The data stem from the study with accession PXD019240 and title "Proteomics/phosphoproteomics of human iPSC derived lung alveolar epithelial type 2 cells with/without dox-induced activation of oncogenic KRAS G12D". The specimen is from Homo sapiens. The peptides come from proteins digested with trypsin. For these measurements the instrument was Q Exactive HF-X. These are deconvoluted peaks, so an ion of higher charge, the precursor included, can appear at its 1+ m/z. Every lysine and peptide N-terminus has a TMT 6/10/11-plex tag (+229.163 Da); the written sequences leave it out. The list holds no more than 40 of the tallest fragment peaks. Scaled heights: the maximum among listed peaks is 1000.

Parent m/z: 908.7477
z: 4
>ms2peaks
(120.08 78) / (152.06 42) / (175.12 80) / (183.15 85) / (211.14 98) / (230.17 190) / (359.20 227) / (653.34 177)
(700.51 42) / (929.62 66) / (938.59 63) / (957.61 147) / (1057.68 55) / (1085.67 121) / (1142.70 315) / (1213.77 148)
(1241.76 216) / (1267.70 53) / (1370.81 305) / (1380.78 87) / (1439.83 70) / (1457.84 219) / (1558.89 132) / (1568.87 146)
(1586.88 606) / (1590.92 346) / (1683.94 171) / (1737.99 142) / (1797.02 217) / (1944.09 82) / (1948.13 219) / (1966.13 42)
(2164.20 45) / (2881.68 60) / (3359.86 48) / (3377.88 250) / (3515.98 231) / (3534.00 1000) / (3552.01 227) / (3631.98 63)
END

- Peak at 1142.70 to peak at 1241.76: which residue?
  Difference 99.06, in line with valine (V) (residue mass 99.07).

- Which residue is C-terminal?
  R, that is, arginine.

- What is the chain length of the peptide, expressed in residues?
  Its length is 25 residues.

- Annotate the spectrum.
  - 175.12: y1 +R
- 359.20: y3 +PS
- 700.51: b2 +LK
- 957.61: b4 +QE
- 1085.67: b5 +Q
- 1142.70: b6 +G
- 1241.76: b7 +V
- 1370.81: b8 +E
- 1457.84: b9 +S
- 1586.88: b10 +E
- 1683.94: b11 +P
- 1797.02: b12 +L
- 1944.09: b13 +F
- 2881.68: b19
- 653.34: y6-H3PO4
- 1267.70: y9-H3PO4
- 1380.78: y10-H3PO4
- 1590.92: y12-H3PO4
- 1737.99: y13-H3PO4
- 1948.13: y15-H3PO4
- 2164.20: y17-H3PO4
- 1439.83: b9-H2O
- 1568.87: b10-H2O
- 929.62: a4
- 1057.68: a5
- 1213.77: a7
- 1558.89: a10
- 3631.98: precursor
- 183.15: int(PL-CO)
- 211.14: int(PL)
- 938.59: int(PILKQE)
- 120.08: F immonium
- 230.17: tag ion

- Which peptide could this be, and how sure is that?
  {"LKQEQGVESEPLFPILKQEPQS(ph)PSR": "98%"}